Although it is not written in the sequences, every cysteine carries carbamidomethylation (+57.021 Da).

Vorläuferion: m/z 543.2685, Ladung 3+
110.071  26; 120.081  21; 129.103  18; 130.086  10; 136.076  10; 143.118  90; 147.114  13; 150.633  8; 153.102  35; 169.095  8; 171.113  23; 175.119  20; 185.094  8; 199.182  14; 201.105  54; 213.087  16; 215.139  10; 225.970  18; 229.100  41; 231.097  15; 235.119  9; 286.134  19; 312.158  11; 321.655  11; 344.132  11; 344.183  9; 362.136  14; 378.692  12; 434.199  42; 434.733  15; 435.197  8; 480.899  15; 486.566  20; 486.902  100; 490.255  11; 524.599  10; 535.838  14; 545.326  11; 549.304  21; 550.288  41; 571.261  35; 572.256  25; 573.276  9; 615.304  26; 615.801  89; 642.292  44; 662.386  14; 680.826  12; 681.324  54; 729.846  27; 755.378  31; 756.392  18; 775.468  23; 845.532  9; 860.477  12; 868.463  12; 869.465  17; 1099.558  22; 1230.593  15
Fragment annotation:
175.119  y1 +R
434.199  y4 +GSD
571.261  y5 +H
286.134  y5^2
642.292  y6 +A
321.655  y6^2
755.378  y7 +L
868.463  y8 +L
434.733  y8^2
615.304  y11^2 +MTE
680.826  y12^2 +M
486.566  y13^3 +P
171.113  b2 +GL
490.255  y9-H2O^2
153.102  b2-H2O
143.118  a2
344.183  int(TEL)
362.136  int(MTE)
110.071  Imm-H
Possible sequences:
#1 GLPMMTELLAHGSDR: 0.99
PTMs: none
Chemical formula: C68H114N20O22S2
Precursor neutral mass: 1626.784 Da

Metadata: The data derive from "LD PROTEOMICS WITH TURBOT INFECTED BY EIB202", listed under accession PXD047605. The biological source of the sample is Scophthalmus maximus. Experimental condition: material: liver lipid droplets; time: 48 hours post-injection; treatment: PBS injection (control). The digesting enzyme was trypsin. How were the spectra acquired? On Q Exactive HF, using HCD.